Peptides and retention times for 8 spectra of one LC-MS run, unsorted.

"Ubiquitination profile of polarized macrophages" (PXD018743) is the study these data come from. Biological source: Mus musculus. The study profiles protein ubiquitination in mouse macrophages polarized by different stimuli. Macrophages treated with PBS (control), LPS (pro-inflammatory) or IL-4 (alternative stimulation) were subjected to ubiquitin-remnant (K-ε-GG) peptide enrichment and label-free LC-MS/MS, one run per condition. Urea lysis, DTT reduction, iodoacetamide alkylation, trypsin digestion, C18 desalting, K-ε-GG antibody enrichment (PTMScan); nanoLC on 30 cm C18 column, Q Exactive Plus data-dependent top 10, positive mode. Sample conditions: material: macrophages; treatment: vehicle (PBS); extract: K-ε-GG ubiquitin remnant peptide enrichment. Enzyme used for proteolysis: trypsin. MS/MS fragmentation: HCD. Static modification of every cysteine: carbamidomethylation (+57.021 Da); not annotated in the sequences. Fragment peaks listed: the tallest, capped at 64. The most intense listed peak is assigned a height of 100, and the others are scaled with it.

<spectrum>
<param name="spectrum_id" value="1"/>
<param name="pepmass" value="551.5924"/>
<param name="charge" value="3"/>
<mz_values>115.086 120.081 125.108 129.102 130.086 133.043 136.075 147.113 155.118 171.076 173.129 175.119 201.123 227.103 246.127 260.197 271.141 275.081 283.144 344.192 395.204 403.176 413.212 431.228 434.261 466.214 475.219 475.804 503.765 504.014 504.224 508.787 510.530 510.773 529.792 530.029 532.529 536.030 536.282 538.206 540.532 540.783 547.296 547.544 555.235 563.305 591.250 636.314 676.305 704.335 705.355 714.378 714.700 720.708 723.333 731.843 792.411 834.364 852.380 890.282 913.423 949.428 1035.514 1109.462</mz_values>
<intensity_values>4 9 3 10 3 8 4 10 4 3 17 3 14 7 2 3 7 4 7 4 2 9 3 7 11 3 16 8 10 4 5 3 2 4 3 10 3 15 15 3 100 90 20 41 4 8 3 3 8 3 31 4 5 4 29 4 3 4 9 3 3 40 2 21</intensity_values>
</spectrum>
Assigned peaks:
y1-H2O	129.102
y1-NH3	130.086
imm. C(cam)	133.043
y1	147.113
a2	173.129
b2	201.123
y2	260.197
int STK(gg)-H2O	413.212
int STK(gg)	431.228
y4	434.261
y8-H2O(2+)	466.214
y8(2+)	475.219
int TK(gg)C	504.224
y9(2+)	555.235
y5	563.305
y10(2+)	676.305
b5	704.335
y6	723.333
y7-H2O	834.364
y7	852.380
y8	949.428
y9	1109.462
Call: LSTK(gg)CPECESSLK
Conf.: very high, 99%
Eluted at 29.9 min

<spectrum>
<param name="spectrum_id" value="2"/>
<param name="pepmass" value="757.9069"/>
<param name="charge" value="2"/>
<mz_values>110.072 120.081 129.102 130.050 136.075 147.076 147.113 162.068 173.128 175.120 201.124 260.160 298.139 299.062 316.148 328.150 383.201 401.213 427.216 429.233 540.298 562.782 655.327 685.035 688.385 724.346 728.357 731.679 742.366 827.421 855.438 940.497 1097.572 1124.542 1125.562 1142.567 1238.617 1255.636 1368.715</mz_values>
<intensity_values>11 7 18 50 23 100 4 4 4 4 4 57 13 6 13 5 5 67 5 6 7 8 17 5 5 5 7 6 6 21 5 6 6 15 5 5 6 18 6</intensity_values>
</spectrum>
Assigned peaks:
y1-NH3	130.050
y1	147.076
int TV-CO	173.128
int TV	201.124
y2	260.160
int IDS-H2O	298.139
int IDS	316.148
int PET	328.150
b3-H2O	383.201
b3	401.213
int PETV	427.216
int TVID	429.233
int PETVI	540.298
b10-H2O(2+)	562.782
int PETVID	655.327
y6	688.385
b6	728.357
b7	827.421
b8	940.497
y10-NH3	1097.572
b10-H2O	1124.542
b10	1142.567
b11-NH3	1238.617
b11	1255.636
b12	1368.715
Call: SAK(gg)PETVIDSLLQ
Conf.: very high, 99%
Eluted at 72.1 min

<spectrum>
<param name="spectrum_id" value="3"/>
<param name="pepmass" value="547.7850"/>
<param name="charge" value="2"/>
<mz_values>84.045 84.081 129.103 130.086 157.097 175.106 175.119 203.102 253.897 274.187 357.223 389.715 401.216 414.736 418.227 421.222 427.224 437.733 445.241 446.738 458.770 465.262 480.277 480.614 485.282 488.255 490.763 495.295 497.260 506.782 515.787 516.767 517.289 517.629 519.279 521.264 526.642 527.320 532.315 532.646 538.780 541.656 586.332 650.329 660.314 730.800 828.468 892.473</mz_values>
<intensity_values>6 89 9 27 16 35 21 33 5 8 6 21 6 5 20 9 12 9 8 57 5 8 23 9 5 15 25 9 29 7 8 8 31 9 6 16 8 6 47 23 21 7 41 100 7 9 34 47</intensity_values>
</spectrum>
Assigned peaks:
imm. Q-NH3	84.045
a2	175.106
y1	175.119
b2	203.102
y2	274.187
y3-CH4SO	357.223
y6-CH4SO(2+)	414.736
y3	421.222
y6-H2O(2+)	437.733
b3	445.241
y6(2+)	446.738
y7-CH4SO(2+)	465.262
y4-CH4SO	485.282
y7-H2O(2+)	488.255
y7(2+)	497.260
prec-CH4SO(2+)	515.787
prec-H2O(2+)	538.780
y5-CH4SO	586.332
y5	650.329
y6-CH4SO	828.468
y6	892.473
Call: TTK(gg)TQM(ox)VR
Conf.: very high, 99%
Eluted at 15.7 min

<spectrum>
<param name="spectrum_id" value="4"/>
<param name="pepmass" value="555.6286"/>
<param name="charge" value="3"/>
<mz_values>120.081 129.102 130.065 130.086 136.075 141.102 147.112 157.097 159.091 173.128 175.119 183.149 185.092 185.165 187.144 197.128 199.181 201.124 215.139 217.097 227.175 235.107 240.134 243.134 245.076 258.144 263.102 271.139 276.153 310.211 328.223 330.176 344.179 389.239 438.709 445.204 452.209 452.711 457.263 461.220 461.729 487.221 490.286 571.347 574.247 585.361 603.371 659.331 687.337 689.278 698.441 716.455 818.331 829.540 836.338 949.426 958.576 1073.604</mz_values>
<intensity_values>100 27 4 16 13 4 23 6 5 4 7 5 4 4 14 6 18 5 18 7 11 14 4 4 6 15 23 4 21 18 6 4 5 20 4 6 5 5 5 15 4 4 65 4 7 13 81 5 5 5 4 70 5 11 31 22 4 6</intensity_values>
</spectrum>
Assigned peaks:
imm. F	120.081
y1-H2O	129.102
y1-NH3	130.086
y1	147.112
int LT-CO	187.144
int LT-H2O	197.128
int IL-CO	199.181
int LT	215.139
int IL	227.175
a2	235.107
int EI	243.134
int DE	245.076
y2-H2O	258.144
b2	263.102
y2	276.153
int LLT-H2O	310.211
int LLT	328.223
int SK(gg)	330.176
int TLE	344.179
y3	389.239
int DSK(gg)	445.204
int LTLE	457.263
y4	490.286
int SK(gg)DE	574.247
y5-H2O	585.361
y5	603.371
y6-H2O	698.441
y6	716.455
b6-H2O	818.331
y7	829.540
b6	836.338
b7	949.426
y8	958.576
y9	1073.604
Call: FDSK(gg)DEILLTLEK
Conf.: very high, 99%
Eluted at 65.4 min

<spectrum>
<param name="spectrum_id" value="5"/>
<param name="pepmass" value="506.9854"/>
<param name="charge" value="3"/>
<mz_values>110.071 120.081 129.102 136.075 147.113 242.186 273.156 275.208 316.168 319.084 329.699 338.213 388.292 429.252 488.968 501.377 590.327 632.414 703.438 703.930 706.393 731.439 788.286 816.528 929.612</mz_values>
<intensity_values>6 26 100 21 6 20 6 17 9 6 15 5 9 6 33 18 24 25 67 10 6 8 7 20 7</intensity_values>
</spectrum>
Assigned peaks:
y1-H2O	129.102
imm. Y	136.075
y1	147.113
b2	242.186
y2	275.208
int LAM	316.168
y3	388.292
int LLAM	429.252
y4	501.377
b5	590.327
y5	632.414
y12(2+)	703.438
y7	816.528
y8	929.612
Call: IKGYQLLAMLLKK
Conf.: very high, 99%
Eluted at 74.2 min

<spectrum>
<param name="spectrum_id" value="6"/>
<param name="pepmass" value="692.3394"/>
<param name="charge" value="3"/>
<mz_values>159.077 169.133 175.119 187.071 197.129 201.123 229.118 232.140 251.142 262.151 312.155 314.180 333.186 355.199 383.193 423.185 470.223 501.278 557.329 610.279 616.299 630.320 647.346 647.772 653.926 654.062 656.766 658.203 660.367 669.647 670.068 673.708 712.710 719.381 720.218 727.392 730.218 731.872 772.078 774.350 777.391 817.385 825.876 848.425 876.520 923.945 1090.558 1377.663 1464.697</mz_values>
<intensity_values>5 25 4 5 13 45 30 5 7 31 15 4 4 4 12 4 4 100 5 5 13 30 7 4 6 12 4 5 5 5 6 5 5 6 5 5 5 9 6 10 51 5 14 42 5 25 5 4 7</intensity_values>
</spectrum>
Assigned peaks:
int AS	159.077
int PV-CO	169.133
y1	175.119
int DA	187.071
int PV	197.129
a2	201.123
b2	229.118
y2	232.140
y5(2+)	251.142
int PVD	312.155
int K(gg)A	314.180
y3	333.186
int PVDA	383.193
int PVDAS	470.223
y5	501.278
y17(3+)	616.299
y6	630.320
y7	777.391
y15-NH3(2+)	817.385
y15(2+)	825.876
y8	848.425
y17(2+)	923.945
y9	1090.558
y12	1377.663
y13	1464.697
Call: VEPVDASGTEK(gg)AFEPATGR
Conf.: very high, 99%
Eluted at 44.8 min

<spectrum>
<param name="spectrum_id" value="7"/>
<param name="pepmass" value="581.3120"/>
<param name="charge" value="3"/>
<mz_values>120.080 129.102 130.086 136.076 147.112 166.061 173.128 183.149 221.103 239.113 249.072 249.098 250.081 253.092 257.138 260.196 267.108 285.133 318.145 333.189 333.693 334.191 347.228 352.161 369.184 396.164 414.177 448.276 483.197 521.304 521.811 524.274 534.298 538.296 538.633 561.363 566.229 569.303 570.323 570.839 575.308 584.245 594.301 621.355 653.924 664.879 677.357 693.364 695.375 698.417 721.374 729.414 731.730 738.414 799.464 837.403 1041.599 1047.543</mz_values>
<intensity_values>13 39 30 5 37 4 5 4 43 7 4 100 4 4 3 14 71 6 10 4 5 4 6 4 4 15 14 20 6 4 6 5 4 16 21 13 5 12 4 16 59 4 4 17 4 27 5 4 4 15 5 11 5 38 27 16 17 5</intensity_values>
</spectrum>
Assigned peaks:
imm. F	120.080
y1-H2O	129.102
y1-NH3	130.086
y1	147.112
a2	239.113
b2-H2O	249.098
int HF-CO	257.138
y2	260.196
b2	267.108
int HF	285.133
y3	347.228
b3-H2O	396.164
b3	414.177
y4	448.276
b4-H2O	483.197
y8(2+)	521.304
y13(3+)	538.296
y13(3+) 13C	538.633
y5	561.363
y9(2+)	570.839
prec-H2O(3+)	575.308
b5-H2O	584.245
y11(2+)	664.879
y6	698.417
y12-H2O(2+)	729.414
y12(2+)	738.414
y7	799.464
y8	1041.599
Call: EHFSTVK(gg)THLTSLK
Conf.: very high, 99%
Eluted at 38.5 min

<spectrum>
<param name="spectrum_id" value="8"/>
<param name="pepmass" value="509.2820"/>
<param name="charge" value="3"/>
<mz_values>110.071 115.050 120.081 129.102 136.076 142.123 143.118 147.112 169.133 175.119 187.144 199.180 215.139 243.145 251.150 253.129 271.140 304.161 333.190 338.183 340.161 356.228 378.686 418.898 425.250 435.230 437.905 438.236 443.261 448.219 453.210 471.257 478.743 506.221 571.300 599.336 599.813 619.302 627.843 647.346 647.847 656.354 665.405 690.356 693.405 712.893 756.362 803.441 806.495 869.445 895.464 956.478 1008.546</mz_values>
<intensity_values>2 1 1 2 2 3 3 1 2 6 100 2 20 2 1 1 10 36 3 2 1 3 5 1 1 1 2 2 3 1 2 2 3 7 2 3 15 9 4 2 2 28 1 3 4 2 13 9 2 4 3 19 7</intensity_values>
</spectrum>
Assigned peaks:
imm. H	110.071
y1	175.119
a2	187.144
b2	215.139
int IH	251.150
y2	304.161
int SIH	338.183
int LK(gg)	356.228
y6(2+)	378.686
int LK(gg)S-H2O	425.250
y7(2+)	435.230
y10(3+)	437.905
y10(3+) 13C	438.236
int LK(gg)S	443.261
int HLSD	453.210
y8(2+)	478.743
y4	506.221
y9(2+)	599.813
y5	619.302
y10-H2O(2+)	647.346
y10-H2O(2+) 13C	647.847
y10(2+)	656.354
y11(2+)	712.893
y6	756.362
y7	869.445
y8	956.478
Call: TILK(gg)SIHLSDER
Conf.: very high, 99%
Eluted at 44.0 min